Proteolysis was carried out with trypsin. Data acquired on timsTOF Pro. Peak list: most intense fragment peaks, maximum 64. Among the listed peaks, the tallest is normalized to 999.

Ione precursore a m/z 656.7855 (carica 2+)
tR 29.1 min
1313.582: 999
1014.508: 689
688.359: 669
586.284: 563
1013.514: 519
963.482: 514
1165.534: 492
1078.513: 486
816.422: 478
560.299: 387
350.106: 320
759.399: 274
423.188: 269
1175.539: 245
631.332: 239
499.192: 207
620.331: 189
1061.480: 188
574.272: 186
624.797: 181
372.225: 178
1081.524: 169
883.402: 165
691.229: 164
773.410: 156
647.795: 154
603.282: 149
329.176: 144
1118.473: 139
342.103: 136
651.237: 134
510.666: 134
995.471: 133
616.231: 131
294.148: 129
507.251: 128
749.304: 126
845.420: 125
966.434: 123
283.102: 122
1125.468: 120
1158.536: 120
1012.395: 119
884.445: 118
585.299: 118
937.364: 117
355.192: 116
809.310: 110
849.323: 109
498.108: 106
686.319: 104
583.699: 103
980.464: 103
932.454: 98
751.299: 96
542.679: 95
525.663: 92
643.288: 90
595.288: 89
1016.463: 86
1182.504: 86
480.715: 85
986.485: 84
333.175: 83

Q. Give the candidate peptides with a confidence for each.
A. M[+15.9949]SDFGAGANIEGK, near certain, 99%

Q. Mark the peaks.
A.
ion	m/z
y3	333.175
b3	350.106
y5	560.299
y12-18(2+)	574.272
prec-64(2+)	624.797
y6	631.332
prec-18(2+)	647.795
y7	688.359
y8	759.399
y9	816.422
b9-18	849.323
y10	963.482
y11-17	1061.480
y11	1078.513
y12	1165.534

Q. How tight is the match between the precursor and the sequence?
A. Referenced to the computed m/z of 656.7955, the error is -15.3 ppm.

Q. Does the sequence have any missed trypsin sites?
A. No site was missed.

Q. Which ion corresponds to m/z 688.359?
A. Peak m/z 688.359 -> y7: the last 7 residues (GANIEGK), charge 1+.

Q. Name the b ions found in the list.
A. b3.